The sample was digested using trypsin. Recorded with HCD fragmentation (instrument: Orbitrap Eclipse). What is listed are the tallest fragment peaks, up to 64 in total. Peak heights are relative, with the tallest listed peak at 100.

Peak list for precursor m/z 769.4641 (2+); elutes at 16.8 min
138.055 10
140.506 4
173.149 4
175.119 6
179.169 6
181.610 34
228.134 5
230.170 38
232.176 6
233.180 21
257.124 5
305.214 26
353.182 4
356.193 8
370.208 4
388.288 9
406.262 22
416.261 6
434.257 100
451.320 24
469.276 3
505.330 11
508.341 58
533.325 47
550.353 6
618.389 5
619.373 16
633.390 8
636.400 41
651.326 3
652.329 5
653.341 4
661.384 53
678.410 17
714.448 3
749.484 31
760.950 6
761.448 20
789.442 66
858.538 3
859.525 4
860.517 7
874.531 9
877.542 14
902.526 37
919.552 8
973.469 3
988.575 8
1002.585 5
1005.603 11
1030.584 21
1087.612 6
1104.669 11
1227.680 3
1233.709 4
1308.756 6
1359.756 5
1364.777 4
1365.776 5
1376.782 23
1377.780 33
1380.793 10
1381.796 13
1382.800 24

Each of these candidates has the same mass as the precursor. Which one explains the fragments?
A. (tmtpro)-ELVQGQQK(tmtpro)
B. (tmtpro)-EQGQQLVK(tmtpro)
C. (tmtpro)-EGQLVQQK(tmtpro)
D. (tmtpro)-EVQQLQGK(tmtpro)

Candidate D: (tmtpro)-EVQQLQGK(tmtpro).

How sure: almost certain
Peak annotations: [(451.320, "y1"), (508.341, "y2"), (636.400, "y3"), (749.484, "y4"), (877.542, "y5"), (1005.603, "y6"), (1104.669, "y7"), (434.257, "b1"), (533.325, "b2"), (661.384, "b3"), (789.442, "b4"), (902.526, "b5"), (1030.584, "b6"), (1087.612, "b7"), (618.389, "y3-H2O"), (619.373, "y3-NH3"), (860.517, "y5-NH3"), (988.575, "y6-NH3"), (406.262, "a1"), (505.330, "a2"), (633.390, "a3"), (761.448, "a4"), (874.531, "a5"), (1002.585, "a6"), (760.950, "precursor-NH3++"), (228.134, "int VQ"), (257.124, "int QQ"), (356.193, "int VQQ"), (370.208, "int QQL"), (469.276, "int VQQL"), (305.214, "tag ion")]